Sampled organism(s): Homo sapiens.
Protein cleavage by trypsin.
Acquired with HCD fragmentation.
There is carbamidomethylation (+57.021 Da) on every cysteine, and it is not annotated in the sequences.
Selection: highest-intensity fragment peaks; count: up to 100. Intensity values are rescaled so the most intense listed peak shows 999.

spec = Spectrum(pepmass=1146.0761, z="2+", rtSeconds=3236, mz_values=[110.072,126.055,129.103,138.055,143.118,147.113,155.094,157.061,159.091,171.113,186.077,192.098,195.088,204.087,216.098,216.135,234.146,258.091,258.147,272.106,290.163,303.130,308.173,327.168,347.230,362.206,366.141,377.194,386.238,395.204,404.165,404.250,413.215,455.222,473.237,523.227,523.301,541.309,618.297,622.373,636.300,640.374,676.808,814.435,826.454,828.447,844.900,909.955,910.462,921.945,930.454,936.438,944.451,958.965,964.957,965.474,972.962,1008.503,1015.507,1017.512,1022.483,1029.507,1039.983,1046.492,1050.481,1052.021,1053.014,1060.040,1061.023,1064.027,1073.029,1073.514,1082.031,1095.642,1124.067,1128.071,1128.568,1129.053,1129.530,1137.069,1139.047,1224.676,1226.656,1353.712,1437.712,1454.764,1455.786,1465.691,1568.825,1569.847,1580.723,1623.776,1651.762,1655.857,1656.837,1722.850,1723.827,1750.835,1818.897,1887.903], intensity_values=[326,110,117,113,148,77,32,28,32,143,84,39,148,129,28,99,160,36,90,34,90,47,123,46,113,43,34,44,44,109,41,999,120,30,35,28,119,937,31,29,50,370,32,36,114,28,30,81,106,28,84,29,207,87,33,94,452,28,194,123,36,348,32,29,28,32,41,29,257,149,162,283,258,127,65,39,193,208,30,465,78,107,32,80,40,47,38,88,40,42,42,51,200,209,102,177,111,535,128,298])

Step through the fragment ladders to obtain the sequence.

Precursor record: m/z 1146.0761 | charge 2+ | neutral mass 2290.138 Da.

The y ladder begins at 19.018 (water plus a proton) and is read from the C-terminus:
y1 147.113: +128.095 = K
y2 234.146: +87.033 = S
y3 347.230: +113.084 = L/I
y4 404.250: +57.020 = G
y5 541.309: +137.059 = H
y6 640.374: +99.065 = V
y7 826.454: +186.080 = W
y9 1095.642: +269.188 = possibly L/I + R
y10 1224.676: +129.034 = E
y11 1353.712: +129.036 = E
y12 1454.764: +101.052 = T
y13 1568.825: +114.061 = N
y14 1655.857: +87.032 = S
Last y ion to whole peptide (MH+): 635.29 = residues not identified by this step

From the N-terminus, the b series, with one proton (1.007) as its origin:
b2 171.113: +170.106 = possibly A + V, or G + L/I
b3 258.147: +87.034 = S
b5 473.237: +215.090 = possibly N + T, or Q + S
b6 636.300: +163.063 = Y
b? 1465.691: +829.391 = residues not identified by this step
b? 1651.762: +186.071 = W
b? 1750.835: +99.073 = V
b? 1887.903: +137.068 = H

The steps fix (170.106 Da)S(215.090 Da)YSNTEE(269.188 Da)WVHGLSK, where a mass stands for residues that they leave open. Any L could be I.

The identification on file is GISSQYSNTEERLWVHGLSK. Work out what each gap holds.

The gap of 170.106 is GI, calculated 170.106.
The gap of 215.090 is SQ, calculated 215.091.
The gap of 269.188 is RL, calculated 269.185.
Calculated mass 2290.134 Da; observed 2290.138 Da.

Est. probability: 99%
Peak assignments: 110.072: H immonium | 129.103: y1-H2O | 143.118: a2 | 147.113: y1 | 159.091: W immonium | 171.113: b2 | 195.088: internal HG | 216.098: internal SQ | 216.135: y2-H2O | 234.146: y2 | 258.147: b3 | 303.130: internal SSQ | 308.173: internal HGL | 327.168: b4-H2O | 347.230: y3 | 386.238: y4-H2O | 395.204: internal HGLS | 404.250: y4 | 455.222: b5-H2O | 473.237: b5 | 523.301: y5-H2O | 541.309: y5 | 618.297: b6-H2O | 622.373: y6-H2O | 636.300: b6 | 640.374: y6 | 676.808: b12^2+ | 826.454: y7 | 909.955: y15^2+ | 910.462: y15^2+ M+1 | 944.451: b16^2+ | 965.474: y16-NH3^2+ | 972.962: b17^2+ | 1008.503: y17-H2O^2+ | 1017.512: y17^2+ | 1029.507: b18^2+ | 1052.021: y18-H2O^2+ | 1061.023: y18^2+ | 1064.027: b19-H2O^2+ | 1073.029: b19^2+ | 1095.642: y9 | 1137.069: parent-H2O^2+ | 1224.676: y10 | 1353.712: y11 | 1454.764: y12 | 1465.691: b13 | 1568.825: y13 | 1623.776: a14 | 1651.762: b14 | 1655.857: y14 | 1722.850: a15 | 1750.835: b15 | 1818.897: y15 | 1887.903: b16